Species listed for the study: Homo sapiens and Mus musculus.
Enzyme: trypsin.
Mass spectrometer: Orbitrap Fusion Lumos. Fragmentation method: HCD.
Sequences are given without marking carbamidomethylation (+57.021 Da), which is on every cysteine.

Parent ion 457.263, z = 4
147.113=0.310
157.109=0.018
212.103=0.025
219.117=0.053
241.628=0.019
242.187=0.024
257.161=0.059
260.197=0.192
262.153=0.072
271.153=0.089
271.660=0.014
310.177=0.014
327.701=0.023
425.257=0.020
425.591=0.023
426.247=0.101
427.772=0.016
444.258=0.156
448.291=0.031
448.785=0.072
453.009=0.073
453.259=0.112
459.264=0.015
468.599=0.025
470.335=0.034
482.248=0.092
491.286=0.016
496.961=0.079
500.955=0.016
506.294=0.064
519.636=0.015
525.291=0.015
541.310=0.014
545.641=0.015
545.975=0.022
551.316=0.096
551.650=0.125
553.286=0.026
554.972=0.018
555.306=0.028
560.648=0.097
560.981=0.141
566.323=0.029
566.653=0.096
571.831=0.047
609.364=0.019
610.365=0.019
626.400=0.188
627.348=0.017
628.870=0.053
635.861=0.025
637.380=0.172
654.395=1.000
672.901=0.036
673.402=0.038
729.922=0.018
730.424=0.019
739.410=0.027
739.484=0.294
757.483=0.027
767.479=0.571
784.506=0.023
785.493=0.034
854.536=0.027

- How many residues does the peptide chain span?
  Its length is 15 residues.

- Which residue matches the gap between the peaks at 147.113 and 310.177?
  They sit 163.064 apart, and that matches tyrosine (Y) (residue mass 163.063).

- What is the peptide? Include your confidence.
  RNPNAPVVRRGWLYK
Confidence: 0.99

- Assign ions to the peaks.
  147.113: y1, 241.628: b4²⁺, 271.153: b2, 310.177: y2, 425.257: y10³⁺, 425.591: y10³⁺ 13C, 453.009: prec-NH3⁴⁺, 453.259: prec-NH3⁴⁺ 13C, 468.599: b12³⁺, 482.248: b4, 506.294: b13³⁺, 525.291: a5, 553.286: b5, 560.648: b14³⁺, 560.981: b14³⁺ 13C, 628.870: y10-NH3²⁺, 637.380: y10²⁺, 672.901: y11²⁺, 673.402: y11²⁺ 13C, 729.922: y12²⁺, 730.424: y12²⁺ 13C
Probably mixed in: RSLSPLIK (2+), giving 260.197: y2, 444.258: b4, 470.335: y4, 541.310: b5, 654.395: b6, 757.483: y7, 767.479: b7